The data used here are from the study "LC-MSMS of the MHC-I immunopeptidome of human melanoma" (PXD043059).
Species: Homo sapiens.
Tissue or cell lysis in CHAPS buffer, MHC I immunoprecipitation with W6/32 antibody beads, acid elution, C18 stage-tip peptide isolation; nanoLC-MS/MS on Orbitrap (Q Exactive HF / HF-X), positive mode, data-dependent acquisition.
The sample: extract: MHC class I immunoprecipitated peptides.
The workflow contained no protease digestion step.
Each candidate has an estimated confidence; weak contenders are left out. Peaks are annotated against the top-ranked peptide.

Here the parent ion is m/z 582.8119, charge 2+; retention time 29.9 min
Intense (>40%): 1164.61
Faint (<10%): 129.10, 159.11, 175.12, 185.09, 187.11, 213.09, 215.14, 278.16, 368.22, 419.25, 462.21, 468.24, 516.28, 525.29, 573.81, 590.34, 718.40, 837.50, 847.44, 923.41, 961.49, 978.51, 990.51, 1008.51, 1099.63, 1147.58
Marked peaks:
m/z 175.12: y_1 +R
m/z 368.22: y_5^2+
m/z 978.51: y_7 +NE
m/z 187.11: b_2 +SV
m/z 990.51: b_8
m/z 590.34: y_4-17
m/z 718.40: y_5-17
m/z 847.44: y_6-17
m/z 961.49: y_7-17
m/z 159.11: a_2
m/z 573.81: parent-18^2+
m/z 1164.61: parent
Peptide call: SVNEQYIRR
ID confidence: 0.90
Chemical formula: C49H81N17O16 | Share of listed intensity explained: 78% | Cleavages seen: 3 of 8 | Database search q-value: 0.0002 | Source protein: SRSF protein kinase 1 (SRPK1, Q96SB4) | Protein's organism: Homo sapiens | Observed mass: 1163.609 Da | Order taken from the database: S1-V2, N3-E4, Q5-R8